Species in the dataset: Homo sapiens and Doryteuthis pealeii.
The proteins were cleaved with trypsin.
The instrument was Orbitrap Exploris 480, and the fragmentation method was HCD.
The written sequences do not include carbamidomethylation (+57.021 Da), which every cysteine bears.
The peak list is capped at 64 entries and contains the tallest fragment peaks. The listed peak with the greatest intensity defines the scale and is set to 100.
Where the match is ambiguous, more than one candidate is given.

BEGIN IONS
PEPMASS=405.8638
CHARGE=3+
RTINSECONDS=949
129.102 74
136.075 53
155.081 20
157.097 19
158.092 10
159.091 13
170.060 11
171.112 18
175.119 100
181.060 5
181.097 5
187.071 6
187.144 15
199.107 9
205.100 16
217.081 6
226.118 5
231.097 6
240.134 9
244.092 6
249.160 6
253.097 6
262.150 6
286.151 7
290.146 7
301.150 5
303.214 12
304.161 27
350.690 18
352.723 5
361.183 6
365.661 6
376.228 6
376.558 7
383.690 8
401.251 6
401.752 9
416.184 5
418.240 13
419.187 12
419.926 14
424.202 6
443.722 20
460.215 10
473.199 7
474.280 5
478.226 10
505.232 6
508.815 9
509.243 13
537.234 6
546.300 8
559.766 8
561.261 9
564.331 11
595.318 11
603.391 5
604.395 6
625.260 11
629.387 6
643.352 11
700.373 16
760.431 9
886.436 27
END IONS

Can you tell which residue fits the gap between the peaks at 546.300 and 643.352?
The match is proline (P): gap 97.052, residue mass 97.053.

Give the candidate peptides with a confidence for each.
  PTMGEGPQKDR - confident

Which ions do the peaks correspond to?
y1-NH3 158.092
a2 171.112
y1 175.119
b2-H2O 181.097
b2 199.107
int(GEG) 244.092
y2 290.146
y6++ 350.690
y3 418.240
y8++ 443.722
y9++ 509.243
y4 546.300
y10++ 559.766
y5 643.352
y6 700.373
y8 886.436